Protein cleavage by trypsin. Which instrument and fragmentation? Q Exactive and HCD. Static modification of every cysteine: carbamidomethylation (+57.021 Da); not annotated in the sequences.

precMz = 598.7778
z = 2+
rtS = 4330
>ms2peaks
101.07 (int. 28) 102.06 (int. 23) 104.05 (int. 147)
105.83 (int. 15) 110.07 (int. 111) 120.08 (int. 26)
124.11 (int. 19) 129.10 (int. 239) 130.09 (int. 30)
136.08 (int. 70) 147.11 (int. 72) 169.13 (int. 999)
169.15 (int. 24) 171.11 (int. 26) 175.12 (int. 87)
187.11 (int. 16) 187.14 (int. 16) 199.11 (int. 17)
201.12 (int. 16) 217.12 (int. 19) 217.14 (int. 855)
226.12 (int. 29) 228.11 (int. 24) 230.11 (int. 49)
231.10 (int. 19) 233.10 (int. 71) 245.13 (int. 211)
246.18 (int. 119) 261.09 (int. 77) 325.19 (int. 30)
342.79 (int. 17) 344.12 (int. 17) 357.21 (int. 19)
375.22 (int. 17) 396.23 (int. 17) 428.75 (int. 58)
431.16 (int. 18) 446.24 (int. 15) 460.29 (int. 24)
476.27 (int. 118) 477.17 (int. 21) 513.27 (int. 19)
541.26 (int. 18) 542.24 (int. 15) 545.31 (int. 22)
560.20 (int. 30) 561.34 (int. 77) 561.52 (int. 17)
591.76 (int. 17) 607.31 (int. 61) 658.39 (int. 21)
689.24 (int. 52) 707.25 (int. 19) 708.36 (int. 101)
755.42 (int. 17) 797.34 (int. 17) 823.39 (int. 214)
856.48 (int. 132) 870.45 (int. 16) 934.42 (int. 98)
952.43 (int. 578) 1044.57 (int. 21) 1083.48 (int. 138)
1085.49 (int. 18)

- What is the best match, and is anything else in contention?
  LMEDTMTEVK [99%]

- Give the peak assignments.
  {"102.06": "imm(E)", "104.05": "imm(M)", "129.10": "y1-H2O", "130.09": "y1-NH3", "147.11": "y1", "217.14": "a2", "231.10": "int. TE", "233.10": "int. TM", "245.13": "b2", "246.18": "y2", "261.09": "int. ME", "357.21": "y3-H2O", "375.22": "y3", "476.27": "y4", "477.17": "int. MEDT", "542.24": "y9++", "607.31": "y5", "708.36": "y6", "823.39": "y7", "934.42": "y8-H2O", "952.43": "y8", "1083.48": "y9"}

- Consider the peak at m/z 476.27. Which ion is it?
  m/z 476.27: y4, the last 4 residues (TEVK), charge 1+.

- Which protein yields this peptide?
  Apolipoprotein E (Apoe, P08226), residues 73 to 82.

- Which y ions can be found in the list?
  y1, y2, y3, y4, y5, y6, y7, y8 and y9.